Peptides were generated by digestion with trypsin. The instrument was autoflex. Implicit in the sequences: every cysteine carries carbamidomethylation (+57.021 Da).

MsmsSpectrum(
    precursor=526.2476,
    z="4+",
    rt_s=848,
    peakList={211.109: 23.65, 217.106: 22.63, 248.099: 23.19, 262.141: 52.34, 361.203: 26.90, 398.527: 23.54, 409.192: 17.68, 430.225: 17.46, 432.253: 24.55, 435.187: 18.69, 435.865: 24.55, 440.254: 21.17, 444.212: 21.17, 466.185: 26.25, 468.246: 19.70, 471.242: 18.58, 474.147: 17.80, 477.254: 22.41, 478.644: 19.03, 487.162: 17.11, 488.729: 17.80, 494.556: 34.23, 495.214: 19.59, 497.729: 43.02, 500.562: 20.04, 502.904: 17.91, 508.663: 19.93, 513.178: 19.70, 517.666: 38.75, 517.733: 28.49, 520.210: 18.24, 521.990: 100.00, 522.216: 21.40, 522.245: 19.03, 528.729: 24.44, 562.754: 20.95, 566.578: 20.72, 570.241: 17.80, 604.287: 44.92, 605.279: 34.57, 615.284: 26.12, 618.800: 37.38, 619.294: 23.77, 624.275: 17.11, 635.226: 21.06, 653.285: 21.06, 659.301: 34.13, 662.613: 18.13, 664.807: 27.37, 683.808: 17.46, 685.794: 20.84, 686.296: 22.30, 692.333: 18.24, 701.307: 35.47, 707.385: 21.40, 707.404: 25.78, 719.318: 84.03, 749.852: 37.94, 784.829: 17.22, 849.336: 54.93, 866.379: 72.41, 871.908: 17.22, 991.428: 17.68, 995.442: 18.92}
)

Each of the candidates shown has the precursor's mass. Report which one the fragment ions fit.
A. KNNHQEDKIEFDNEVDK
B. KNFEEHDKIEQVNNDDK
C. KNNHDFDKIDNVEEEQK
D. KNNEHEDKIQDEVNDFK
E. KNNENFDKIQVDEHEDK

Option A. How many b and y ions does each candidate match? 10 for A, 1 for B, 0 for C, 4 for D and 1 for E.

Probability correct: 99%
Annotation: 262.141 y2; 361.203 y3; 488.729 b8-H2O++; 497.729 b8++; 521.990 p-NH3++++; 522.245 p-NH3++++ iso1; 604.287 y5; 605.279 b5-NH3; 618.800 b10++; 692.333 b11++; 701.307 y6-H2O; 719.318 y6; 749.852 b12++; 849.336 b7-NH3; 866.379 b7; 995.442 y8